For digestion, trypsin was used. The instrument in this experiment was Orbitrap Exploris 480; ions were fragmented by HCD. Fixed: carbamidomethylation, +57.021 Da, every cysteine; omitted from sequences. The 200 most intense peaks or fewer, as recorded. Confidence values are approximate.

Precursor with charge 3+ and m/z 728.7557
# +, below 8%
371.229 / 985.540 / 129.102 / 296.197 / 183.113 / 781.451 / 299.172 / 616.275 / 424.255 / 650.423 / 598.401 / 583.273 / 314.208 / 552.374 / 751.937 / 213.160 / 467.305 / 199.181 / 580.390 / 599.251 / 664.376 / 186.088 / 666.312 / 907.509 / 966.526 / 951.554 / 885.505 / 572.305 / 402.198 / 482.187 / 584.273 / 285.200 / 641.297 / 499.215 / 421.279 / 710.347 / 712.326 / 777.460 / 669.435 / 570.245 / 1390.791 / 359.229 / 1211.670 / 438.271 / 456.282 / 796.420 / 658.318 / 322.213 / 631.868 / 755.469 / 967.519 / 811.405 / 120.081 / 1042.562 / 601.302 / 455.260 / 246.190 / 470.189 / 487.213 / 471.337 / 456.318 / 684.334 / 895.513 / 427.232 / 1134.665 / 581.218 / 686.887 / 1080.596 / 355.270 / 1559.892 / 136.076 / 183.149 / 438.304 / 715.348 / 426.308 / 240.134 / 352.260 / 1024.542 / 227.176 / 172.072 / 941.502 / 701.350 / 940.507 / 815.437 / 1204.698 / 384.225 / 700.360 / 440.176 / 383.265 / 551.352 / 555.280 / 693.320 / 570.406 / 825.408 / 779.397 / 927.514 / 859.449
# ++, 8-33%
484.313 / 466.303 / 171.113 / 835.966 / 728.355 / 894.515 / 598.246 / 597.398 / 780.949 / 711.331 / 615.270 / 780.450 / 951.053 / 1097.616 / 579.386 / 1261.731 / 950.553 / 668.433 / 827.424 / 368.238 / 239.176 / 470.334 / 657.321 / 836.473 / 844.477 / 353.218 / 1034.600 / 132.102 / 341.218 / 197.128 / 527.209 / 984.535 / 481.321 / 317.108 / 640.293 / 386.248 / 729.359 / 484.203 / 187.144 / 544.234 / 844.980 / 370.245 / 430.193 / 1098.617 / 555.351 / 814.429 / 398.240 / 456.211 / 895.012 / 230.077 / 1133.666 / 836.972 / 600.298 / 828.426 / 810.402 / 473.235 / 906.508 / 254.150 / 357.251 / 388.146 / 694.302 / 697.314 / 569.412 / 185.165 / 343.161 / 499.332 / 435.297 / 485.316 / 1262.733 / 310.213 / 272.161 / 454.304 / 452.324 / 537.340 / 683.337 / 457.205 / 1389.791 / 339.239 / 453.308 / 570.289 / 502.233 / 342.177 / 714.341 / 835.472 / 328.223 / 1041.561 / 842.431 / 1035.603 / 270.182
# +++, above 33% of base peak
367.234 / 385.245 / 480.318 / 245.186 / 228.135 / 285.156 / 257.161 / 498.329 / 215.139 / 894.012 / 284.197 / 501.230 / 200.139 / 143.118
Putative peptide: GGGIIVQGLQGAVKELFQLTR
Posterior probability: 0.90
Modifications: none; Precursor error: +1.2 ppm; Cleavages seen: 14 of 20; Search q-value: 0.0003; Order not shown by the fragments: F17-R21
What each peak is: Imm-F (120.081), b3 (172.072), a4 (257.161), b4 (285.156), a5 (370.245), b5 (398.240), y5 (664.376), y12-NH3²⁺ (686.887), y13²⁺ (751.937), y6 (777.460), y14²⁺ (780.450), y14²⁺+i (780.949), y14²⁺+2i (781.451), y15-H2O²⁺ (835.472), y15-NH3²⁺ (835.966), y15-NH3²⁺+i (836.473), y15-NH3²⁺+2i (836.972), y15²⁺ (844.477), y15²⁺+i (844.980), y16-NH3²⁺ (885.505), y16²⁺ (894.012), y16²⁺+i (894.515), y16²⁺+2i (895.012), y16²⁺+3i (895.513), y7 (906.508), y7+i (907.509), y17²⁺ (950.553), y17²⁺+i (951.053), y17²⁺+2i (951.554), y8 (1034.600), y8+i (1035.603), y9 (1133.666), y9+i (1134.665), y10 (1204.698), y11 (1261.731), y11+i (1262.733), y12 (1389.791), y12+i (1390.791), y14 (1559.892)